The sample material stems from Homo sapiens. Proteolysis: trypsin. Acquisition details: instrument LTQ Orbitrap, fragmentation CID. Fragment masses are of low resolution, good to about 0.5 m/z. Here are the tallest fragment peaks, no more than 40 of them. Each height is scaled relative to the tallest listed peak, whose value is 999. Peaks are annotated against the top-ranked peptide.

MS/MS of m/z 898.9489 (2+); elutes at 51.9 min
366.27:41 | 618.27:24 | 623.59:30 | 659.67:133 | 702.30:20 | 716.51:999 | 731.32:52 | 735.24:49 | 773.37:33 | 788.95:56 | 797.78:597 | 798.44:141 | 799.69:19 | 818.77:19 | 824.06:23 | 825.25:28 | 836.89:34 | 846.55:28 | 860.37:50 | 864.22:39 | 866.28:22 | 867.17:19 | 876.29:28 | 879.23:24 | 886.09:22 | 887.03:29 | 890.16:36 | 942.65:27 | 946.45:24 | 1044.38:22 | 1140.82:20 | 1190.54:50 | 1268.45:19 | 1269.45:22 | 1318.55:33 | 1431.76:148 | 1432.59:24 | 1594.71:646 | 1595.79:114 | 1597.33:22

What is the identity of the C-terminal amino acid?
S (serine).

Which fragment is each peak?
y3 +YPS 366.27 | y6 +QQL 735.24 | b4 618.27 | b5 +I 731.32 | b6 +E 860.37 | b9 +TTQ 1190.54 | b10 +Q 1318.55 | b11 +L 1431.76 | b12 +Y 1594.71 | b8-18 1044.38 | b11 M+1 1432.59 | b12 M+1 1595.79

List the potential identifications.
[+229.1629]-MGEAIETTQQLYPS
Confidence in the match: 99%
Alternatives: none

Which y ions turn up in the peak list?
y3 and y6.

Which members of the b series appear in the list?
b4, b5, b6, b9, b10, b11 and b12.

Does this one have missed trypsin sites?
The peptide contains none.

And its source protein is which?
Ran-binding protein 9 (RANBP9, Q96S59), residues 419 to 432.